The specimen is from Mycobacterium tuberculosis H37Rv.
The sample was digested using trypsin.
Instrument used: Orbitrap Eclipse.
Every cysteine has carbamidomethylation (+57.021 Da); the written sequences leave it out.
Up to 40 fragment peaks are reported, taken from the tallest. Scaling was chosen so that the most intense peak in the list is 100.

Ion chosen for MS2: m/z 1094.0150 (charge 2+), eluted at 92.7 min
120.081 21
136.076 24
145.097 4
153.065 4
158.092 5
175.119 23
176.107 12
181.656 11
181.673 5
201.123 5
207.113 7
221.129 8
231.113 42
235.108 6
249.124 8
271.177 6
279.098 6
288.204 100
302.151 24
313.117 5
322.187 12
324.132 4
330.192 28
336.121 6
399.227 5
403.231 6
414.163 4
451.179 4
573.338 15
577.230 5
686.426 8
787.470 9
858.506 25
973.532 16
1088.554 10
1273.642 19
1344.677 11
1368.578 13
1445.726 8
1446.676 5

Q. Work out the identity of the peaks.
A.
  120.081 imm(F)
  136.076 imm(Y)
  158.092 y1-NH3
  175.119 y1
  207.113 int(AY-CO)
  221.129 a2
  231.113 b2-H2O
  235.108 int(AY)
  249.124 b2
  271.177 y2-NH3
  279.098 int(YD)
  288.204 y2
  302.151 b3-H2O
  336.121 int(YDG)
  399.227 int(LGLD)
  403.231 y3
  573.338 y5
  686.426 y6
  787.470 y7
  858.506 y8
  973.532 y9
  1088.554 y10
  1273.642 y12
  1344.677 y13
  1445.726 y14

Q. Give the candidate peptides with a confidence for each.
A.
1. FTAYDGSTAGQDDATLGLDLR, probability 0.99

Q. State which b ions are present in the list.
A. b2.